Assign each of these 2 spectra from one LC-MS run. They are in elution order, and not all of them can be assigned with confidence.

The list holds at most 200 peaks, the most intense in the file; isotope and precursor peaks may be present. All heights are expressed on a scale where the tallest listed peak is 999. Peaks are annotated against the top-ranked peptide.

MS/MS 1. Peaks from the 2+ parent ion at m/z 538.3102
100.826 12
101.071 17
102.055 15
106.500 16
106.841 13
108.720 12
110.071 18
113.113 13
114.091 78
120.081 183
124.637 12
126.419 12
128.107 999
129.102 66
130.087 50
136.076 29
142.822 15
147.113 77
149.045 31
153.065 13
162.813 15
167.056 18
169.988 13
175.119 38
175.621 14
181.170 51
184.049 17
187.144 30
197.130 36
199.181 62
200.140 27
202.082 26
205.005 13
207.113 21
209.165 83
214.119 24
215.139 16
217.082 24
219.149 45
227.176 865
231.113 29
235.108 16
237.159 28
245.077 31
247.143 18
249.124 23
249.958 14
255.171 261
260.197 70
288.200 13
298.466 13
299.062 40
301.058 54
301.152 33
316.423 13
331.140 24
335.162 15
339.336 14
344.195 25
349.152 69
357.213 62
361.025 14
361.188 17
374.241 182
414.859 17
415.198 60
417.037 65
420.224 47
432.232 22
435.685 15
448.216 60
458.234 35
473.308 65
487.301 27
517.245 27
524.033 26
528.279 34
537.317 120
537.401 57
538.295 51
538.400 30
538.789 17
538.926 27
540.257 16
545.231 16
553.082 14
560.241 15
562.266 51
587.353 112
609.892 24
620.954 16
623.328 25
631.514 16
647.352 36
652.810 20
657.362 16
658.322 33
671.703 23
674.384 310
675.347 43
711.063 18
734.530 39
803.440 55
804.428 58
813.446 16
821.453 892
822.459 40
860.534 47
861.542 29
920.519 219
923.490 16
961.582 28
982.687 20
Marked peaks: y1 +K (147.113) | y2 +L (260.197) | y3 +N (374.241) | y4 +V (473.308) | y4^2+ (237.159) | y5 +N (587.353) | y6 +S (674.384) | y7 +F (821.453) | y8 +V (920.519) | b2 +(ac)-LV (255.171) | y1-H2O (129.102) | y1-NH3 (130.087) | y3-NH3 (357.213) | y6-NH3 (657.362) | y7-H2O (803.440) | y7-NH3 (804.428) | a1 (128.107) | a2 (227.176) | int SN (202.082) | int FS-CO (207.113) | int NV (214.119) | int VF-CO (219.149) | int FS (235.108) | int VF (247.143) | int SNV (301.152) | int FSN-H2O (331.140) | int FSN (349.152) | int VFSN (448.216) | immonium F (120.081) | y7 isotope (822.459)
Peptide candidates:
1) (ac)-LVFSNVNLK, probability 99%
Chemical formula: C50H82N12O14
Precursor mass error: -1.4 ppm
Intensity explained: 68%

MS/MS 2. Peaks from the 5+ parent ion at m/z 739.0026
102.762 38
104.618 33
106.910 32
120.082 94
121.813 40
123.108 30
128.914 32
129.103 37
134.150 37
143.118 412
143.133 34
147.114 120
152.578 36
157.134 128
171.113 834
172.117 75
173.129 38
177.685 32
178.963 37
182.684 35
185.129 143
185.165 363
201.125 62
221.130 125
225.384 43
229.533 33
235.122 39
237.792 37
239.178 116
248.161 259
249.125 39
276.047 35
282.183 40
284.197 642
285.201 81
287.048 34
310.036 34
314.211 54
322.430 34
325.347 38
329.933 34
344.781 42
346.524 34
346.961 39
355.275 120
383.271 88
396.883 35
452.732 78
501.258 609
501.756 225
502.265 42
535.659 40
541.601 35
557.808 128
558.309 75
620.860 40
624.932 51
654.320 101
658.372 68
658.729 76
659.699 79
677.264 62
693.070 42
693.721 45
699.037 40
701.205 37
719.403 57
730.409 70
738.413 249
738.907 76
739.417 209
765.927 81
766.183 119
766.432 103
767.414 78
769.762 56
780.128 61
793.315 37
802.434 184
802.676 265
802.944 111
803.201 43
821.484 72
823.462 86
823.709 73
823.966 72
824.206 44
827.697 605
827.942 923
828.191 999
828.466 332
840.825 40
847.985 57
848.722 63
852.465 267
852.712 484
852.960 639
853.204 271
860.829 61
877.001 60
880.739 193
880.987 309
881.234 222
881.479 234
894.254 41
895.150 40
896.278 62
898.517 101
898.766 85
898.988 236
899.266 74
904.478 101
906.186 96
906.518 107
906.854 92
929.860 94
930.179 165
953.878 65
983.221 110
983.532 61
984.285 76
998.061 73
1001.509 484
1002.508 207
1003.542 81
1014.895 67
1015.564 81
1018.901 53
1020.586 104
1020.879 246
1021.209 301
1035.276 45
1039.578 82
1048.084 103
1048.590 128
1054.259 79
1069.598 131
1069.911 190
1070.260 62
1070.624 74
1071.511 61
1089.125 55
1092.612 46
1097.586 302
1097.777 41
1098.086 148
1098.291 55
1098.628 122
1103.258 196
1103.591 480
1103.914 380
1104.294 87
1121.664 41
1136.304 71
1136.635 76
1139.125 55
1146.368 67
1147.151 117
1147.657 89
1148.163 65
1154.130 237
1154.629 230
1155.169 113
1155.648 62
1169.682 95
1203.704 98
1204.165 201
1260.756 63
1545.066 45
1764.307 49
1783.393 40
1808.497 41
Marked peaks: y1 +K (147.114) | y2 +T (248.161) | y5 +YNE (654.320) | y7^2+ +HL (452.732) | y8 +P (1001.509) | y8^2+ (501.258) | y9^2+ +L (557.808) | y14^2+ (828.466) | y17^2+ +IRD (1020.586) | y23^3+ (906.186) | y27^3+ (1020.879) | y28^3+ +F (1069.911) | y29^3+ +T (1103.591) | b2 +VA (171.113) | b3 +L (284.197) | b4 +V (383.271) | b9 (904.478) | b26^3+ (929.860) | y1-H2O (129.103) | y9-NH3 (1097.586) | a2 (143.118) | a4 (355.275) | int LVT (314.211) | immonium F (120.082) | b2 isotope (172.117) | b3 isotope (285.201) | y8^2+ isotope (501.756) | y9^2+ isotope (558.309) | y23^3+ isotope (906.518) | y23^3+ 2nd isotope (906.854) | y8 isotope (1002.508) | y27^3+ isotope (1021.209)
Peptide candidates:
1) VALVTFN(deam)SAAHNKPSLIRDLLDTVLPHLYNETK, probability 60%
2) VALVTFNSAAHN(deam)KPSLIRDLLDTVLPHLYNETK, probability 20%
3) VALVTFNSAAHNKPSLIRDLLDTVLPHLYNETK as its M+1 isotope, probability 5%

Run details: The sample was obtained from Homo sapiens. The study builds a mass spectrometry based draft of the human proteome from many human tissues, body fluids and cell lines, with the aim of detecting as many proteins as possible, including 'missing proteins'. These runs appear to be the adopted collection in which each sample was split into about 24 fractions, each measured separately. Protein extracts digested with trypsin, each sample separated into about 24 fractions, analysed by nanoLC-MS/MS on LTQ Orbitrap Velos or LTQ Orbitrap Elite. Protein cleavage by trypsin. Precursors were fragmented using HCD.